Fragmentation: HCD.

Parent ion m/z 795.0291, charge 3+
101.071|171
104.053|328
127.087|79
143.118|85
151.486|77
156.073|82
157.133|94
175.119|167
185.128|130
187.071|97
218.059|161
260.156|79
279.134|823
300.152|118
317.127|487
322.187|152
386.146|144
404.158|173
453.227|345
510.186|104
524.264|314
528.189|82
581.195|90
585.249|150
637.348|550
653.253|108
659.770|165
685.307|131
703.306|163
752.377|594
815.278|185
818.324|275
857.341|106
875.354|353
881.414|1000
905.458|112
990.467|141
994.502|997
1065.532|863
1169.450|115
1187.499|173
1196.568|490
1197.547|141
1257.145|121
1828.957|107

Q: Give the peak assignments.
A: {"175.119": "y_1", "322.187": "y_2", "453.227": "y_3", "524.264": "y_4", "637.348": "y_5", "752.377": "y_6", "881.414": "y_7", "994.502": "y_8", "1065.532": "y_9", "1196.568": "y_10", "990.467": "y_18²⁺", "218.059": "b_2", "317.127": "b_3", "404.158": "b_4", "703.306": "b_7", "875.354": "b_9", "1187.499": "b_12", "386.146": "b_4-H2O", "857.341": "b_9-H2O", "157.133": "AL-CO internal", "185.128": "AL internal", "187.071": "GE internal", "300.152": "IGE internal", "101.071": "Imm-Q", "104.053": "Imm-M"}

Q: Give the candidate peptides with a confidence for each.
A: C[+57.0215]GVSIGEDGPSQMALEDLAMFR
Estimated probability: 99%
Lower-ranked matches: none found